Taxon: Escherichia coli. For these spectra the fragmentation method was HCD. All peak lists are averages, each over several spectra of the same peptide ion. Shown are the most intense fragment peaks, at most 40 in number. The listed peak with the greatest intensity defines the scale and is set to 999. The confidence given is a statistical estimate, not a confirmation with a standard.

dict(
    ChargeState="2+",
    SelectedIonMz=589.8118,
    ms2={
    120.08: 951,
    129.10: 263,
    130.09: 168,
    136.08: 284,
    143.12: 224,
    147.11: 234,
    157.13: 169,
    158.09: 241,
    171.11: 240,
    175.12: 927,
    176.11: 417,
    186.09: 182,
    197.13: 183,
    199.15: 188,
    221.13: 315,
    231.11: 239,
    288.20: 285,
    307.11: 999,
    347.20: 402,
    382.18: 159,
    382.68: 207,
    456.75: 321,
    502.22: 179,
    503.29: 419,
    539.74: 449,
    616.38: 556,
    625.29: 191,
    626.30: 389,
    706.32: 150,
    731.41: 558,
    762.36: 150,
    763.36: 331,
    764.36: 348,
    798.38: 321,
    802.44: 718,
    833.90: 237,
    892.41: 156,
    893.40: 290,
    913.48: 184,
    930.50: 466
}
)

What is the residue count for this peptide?
The peptide is 10 residues long.

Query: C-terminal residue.
Arginine (R)

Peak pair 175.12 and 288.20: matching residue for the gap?
The difference is 113.08, which corresponds to leucine or isoleucine (L/I), residue mass 113.08.

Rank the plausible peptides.
FTQADLTNLR
Match probability: 99%

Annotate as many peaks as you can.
{"F immonium": 120.08, "y1-NH3": 158.09, "y1": 175.12, "a2": 221.13, "b2-H2O": 231.11, "y2": 288.20, "y8-H2O++": 456.75, "y4": 503.29, "y5": 616.38, "y6": 731.41, "y7": 802.44, "y8-NH3": 913.48, "y8": 930.50}

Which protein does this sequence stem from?
ADP-L-glycero-D-manno-heptose-6-epimerase (hldD, P67910), residues 275 to 284.

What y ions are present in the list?
y1, y2, y4, y5, y6, y7 and y8.

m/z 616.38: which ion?
What appears at m/z 616.38 is y5, namely the last 5 residues (LTNLR), charge 1+.